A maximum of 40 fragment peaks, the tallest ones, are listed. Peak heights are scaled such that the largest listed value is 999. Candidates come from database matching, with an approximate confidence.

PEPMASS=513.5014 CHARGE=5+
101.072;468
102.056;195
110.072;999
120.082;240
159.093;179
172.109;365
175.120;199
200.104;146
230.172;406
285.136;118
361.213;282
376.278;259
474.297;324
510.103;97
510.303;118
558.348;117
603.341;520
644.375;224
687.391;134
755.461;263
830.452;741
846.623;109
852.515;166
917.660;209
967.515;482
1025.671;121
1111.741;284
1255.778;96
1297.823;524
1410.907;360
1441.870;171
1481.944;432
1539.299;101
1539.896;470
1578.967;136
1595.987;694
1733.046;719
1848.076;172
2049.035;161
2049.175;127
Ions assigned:
y1 +K(tmt) 376.28
y3 +LK(tmt) 846.62
y4 +A 917.66
y5 +H(cam) 1111.74
y6 +W 1297.82
y7 +L 1410.91
y8 +A 1481.94
y9 +N 1595.99
y10 +H 1733.05
y11 +D 1848.08
b1 +(tmt)-M 361.21
b2 +I 474.30
b3 +E 603.34
y9-17 1578.97
precursor-17^5 510.10
imm(E) 102.06
imm(H) 110.07
imm(W) 159.09
tag ion 230.17
precursor-17^5 iso1 510.30
Candidate: (tmt)-MIELDHNALWH(cam)ALK(tmt)K(tmt)
Reliability: 90%
Runners-up: none in contention
Modifications: a TMT 6/10/11-plex tag on the N-terminus, carbamidomethylation on H11, a TMT 6/10/11-plex tag on K14 and a TMT 6/10/11-plex tag on K15
Monoisotopic mass: 2562.4713 Da
Matched intensity: 59%
Cleavages seen: 13 of 14
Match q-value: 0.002
Protein match: Large ribosomal subunit protein bL25 (rplY, Q0KEP9)
Neutral mass: 2562.471 Da
Residues whose order the peaks leave open: L13-K14

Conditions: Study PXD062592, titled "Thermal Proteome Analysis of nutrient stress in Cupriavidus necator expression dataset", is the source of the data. Biological source: Cupriavidus necator H16. The sample: strain: H16; material: cells. The digestion used trypsin. Run on Q Exactive. Fragment peaks have been charge-reduced to 1+ wherever their charge could be determined.